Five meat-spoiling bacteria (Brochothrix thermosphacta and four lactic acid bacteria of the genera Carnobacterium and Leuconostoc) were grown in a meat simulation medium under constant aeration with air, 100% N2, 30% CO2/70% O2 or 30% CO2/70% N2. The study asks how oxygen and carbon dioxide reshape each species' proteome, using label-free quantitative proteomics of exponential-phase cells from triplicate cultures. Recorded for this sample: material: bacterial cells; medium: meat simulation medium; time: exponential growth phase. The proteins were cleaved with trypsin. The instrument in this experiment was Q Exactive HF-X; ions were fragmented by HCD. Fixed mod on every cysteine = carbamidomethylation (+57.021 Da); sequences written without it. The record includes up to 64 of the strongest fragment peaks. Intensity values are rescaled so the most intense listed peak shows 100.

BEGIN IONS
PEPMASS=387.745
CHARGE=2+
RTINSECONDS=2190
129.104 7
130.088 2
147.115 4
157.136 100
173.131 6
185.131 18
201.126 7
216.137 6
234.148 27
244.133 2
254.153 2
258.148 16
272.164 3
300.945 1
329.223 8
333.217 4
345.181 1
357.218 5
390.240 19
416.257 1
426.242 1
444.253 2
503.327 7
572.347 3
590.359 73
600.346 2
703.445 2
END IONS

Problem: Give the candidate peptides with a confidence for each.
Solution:
* AISLGVSK (confidence 0.99)

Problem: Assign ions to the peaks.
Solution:
y1-H2O	129.104
y1-NH3	130.088
y1	147.115
a2	157.136
int(IS-CO)	173.131
b2	185.131
int(IS)	201.126
y2-H2O	216.137
y2	234.148
int(GVS)	244.133
b3-H2O	254.153
int(SLG)	258.148
b3	272.164
y3	333.217
int(SLGV)	357.218
y4	390.240
y5	503.327
y6-H2O	572.347
y6	590.359
y7	703.445

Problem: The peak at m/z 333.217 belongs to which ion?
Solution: That peak, m/z 333.217, is y3: the last 3 residues (VSK), charge 1+.

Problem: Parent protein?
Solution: DUF2207 domain-containing protein (MX635_05655, A0AAW8R7U3, Carnobacterium divergens), residues 534 to 541 (other genes whose proteins hold it: 4).